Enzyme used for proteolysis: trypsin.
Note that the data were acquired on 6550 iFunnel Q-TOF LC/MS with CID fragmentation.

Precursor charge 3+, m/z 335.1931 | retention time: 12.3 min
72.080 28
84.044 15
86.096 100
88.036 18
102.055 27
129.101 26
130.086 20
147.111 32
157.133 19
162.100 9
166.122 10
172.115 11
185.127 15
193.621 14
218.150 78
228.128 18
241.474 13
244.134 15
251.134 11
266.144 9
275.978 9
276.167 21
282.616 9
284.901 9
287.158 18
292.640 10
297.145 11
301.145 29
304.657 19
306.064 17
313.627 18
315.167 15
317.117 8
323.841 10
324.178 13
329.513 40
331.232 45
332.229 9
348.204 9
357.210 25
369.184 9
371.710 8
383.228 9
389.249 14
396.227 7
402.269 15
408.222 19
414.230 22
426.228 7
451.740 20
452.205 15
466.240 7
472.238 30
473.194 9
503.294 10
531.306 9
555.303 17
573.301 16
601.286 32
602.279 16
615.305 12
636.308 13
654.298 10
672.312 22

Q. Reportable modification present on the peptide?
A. Negative.

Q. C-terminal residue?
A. R, arginine.

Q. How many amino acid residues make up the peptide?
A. 9 amino acid residues.

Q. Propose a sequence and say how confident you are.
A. DKAVSNLTR (confidence 0.85)

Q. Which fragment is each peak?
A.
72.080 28 immonium V
84.044 15 unknown
86.096 100 immonium L/I
88.036 18 unknown
102.055 27 unknown
129.101 26 unknown
130.086 20 unknown
147.111 32 unknown
157.133 19 unknown
162.100 9 unknown
166.122 10 unknown
172.115 11 unknown
185.127 15 unknown
193.621 14 unknown
218.150 78 unknown
228.128 18 unknown
241.474 13 unknown
244.134 15 b2
251.134 11 b5^2
266.144 9 unknown
275.978 9 unknown
276.167 21 y2
282.616 9 unknown
284.901 9 unknown
287.158 18 y5-17^2
292.640 10 unknown
297.145 11 unknown
301.145 29 unknown
304.657 19 unknown
306.064 17 unknown
313.627 18 unknown
315.167 15 b3
317.117 8 unknown
323.841 10 unknown
324.178 13 unknown
329.513 40 parent-17^3
331.232 45 unknown
332.229 9 unknown
348.204 9 unknown
357.210 25 unknown
369.184 9 unknown
371.710 8 y7-18^2
383.228 9 unknown
389.249 14 y3
396.227 7 b4-18
402.269 15 unknown
408.222 19 unknown
414.230 22 b4
426.228 7 unknown
451.740 20 unknown
452.205 15 unknown
466.240 7 unknown
472.238 30 unknown
473.194 9 unknown
503.294 10 y4
531.306 9 unknown
555.303 17 unknown
573.301 16 y5-17
601.286 32 unknown
602.279 16 unknown
615.305 12 b6
636.308 13 unknown
654.298 10 unknown
672.312 22 unknown
Another precursor seems to contribute: KEVDEAIAK, 3+, precursor 334.85. Ions: y1 147.111, y2 218.150, y3 331.232, b3 357.210, y4 402.269, b4 472.238, b5 601.286